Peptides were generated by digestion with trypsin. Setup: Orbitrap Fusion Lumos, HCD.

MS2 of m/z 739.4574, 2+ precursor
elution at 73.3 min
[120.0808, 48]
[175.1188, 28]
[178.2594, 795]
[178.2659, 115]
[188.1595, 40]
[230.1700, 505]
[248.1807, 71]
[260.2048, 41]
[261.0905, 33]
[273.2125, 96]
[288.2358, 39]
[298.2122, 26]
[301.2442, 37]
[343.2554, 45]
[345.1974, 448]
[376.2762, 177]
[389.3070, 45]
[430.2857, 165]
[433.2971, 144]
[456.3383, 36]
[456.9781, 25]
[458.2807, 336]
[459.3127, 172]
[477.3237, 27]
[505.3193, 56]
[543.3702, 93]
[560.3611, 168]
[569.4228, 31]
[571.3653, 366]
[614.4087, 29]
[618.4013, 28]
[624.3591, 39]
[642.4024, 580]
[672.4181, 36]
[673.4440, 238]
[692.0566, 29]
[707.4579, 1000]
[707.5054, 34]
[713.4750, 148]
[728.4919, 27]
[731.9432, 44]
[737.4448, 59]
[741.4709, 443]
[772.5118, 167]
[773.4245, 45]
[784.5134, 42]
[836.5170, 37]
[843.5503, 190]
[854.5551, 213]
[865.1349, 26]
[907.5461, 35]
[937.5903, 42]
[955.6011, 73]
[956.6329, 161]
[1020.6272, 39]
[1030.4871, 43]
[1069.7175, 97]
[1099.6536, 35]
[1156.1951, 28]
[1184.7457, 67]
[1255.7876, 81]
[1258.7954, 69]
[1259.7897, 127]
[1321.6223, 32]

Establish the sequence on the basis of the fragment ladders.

Charge 2+ and m/z 739.4574 put the neutral mass of the precursor at 1476.900 Da.

The y ions, taken from the C-terminus, build up from water plus a proton (19.018):
y1 376.2762: +357.2584 = K(+229.16)
y3 624.3591: +248.0829 = tentatively M(+15.99) + T, order unknown
y4 737.4448: +113.0857 = L/I
y5 836.5170: +99.0722 = V
y6 907.5461: +71.0291 = A
y7 1020.6272: +113.0811 = L/I
From the last y ion to the whole peptide (MH+): 457.28 = tentatively D + L/I, or E + V, after taking off the terminal +229.16, order unknown

For the b series, read from the N-terminus and start from a proton (1.007):
b1 345.1974: +344.1901 = D with the terminal +229.16
b2 458.2807: +113.0833 = L/I
b3 571.3653: +113.0846 = L/I
b4 642.4024: +71.0371 = A
b5 741.4709: +99.0685 = V
b6 854.5551: +113.0842 = L/I
b7 955.6011: +101.0460 = T
(MH+ - H2O) less the final b ion: 504.30 = tentatively K(+229.16) + M(+15.99), order unknown

Across the two ladders, b 955.6011 to the complement of y 376.2762: 147.04 = M(+15.99)

The matching sequence is [TMT6plex]-DILAVLTM[Oxidation]K[TMT6plex], which has a calculated mass of 1476.899 Da. The masses do not tell L from I, so that choice is not read from the ladders.

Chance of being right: 99%
Peak assignments: y1 376.2762, y3 624.3591, y4 737.4448, y5 836.5170, y6 907.5461, y7 1020.6272, b1 345.1974, b2 458.2807, b3 571.3653, b4 642.4024, b5 741.4709, b6 854.5551, b7 955.6011, y2-CH4SO 459.3127, y3-CH4SO 560.3611, y4-CH4SO 673.4440, y5-CH4SO 772.5118, y6-CH4SO 843.5503, y7-CH4SO 956.6329, y8-CH4SO 1069.7175, b7-H2O 937.5903, a2 430.2857, a3 543.3702, a4 614.4087, a5 713.4750, p-CH4SO²⁺ 707.4579, int. ILA 298.2122, intact tag 230.1700